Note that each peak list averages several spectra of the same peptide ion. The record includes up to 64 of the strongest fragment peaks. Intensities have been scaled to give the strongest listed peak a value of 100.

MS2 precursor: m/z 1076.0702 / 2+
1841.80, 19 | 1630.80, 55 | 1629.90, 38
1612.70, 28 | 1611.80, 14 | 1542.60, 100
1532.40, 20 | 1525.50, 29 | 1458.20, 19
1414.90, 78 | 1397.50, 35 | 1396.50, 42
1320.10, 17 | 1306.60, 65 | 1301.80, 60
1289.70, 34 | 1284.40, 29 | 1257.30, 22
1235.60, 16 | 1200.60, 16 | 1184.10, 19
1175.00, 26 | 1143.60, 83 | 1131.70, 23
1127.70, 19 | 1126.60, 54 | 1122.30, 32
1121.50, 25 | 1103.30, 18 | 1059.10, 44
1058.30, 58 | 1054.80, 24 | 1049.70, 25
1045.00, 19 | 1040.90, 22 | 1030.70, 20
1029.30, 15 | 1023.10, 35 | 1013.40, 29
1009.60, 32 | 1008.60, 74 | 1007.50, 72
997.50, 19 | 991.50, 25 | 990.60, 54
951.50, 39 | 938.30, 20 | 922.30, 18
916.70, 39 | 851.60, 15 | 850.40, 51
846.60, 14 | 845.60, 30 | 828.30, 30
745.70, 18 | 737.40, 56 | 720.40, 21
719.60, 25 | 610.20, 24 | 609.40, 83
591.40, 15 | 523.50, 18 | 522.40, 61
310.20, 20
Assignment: YLENVLLNALGTIQSPDYK (98%)
PTMs: none
Molecular formula: C98H155N23O31
Monoisotopic mass: 2150.1259 Da
Intensity explained: 44%
Bond coverage: 10 of 18
From protein: Protein transport protein sec39 (sec39, O14266)
Residues: 372-390
Protein's organism: Schizosaccharomyces pombe
Residues the ladder does not order: Y1-L2, E3-L7, N8-A9, P16-D17, Y18-K19
Annotation:
ion	m/z
y5	609.40
b10	1143.60
b13	1414.90
y9	1008.60
y12	1306.60
y4	522.40
b12	1301.80
y6	737.40
y7	850.40
y8	951.50
b15	1629.90
y9 iso1	1009.60
b7	845.60
b7-NH3	828.30
y10	1121.50
b9	1030.70
y17^2	938.30
y2	310.20
b17	1841.80
y4 iso1	523.50
b11	1200.60
a5 or y5-H2O	591.40
y7 iso1	851.60
b15-H2O	1611.80
b7 iso1	846.60

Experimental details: Derived from Schizosaccharomyces pombe. Fragmentation used: CID. Fragments were measured at unit resolution, so match them within 0.5 m/z.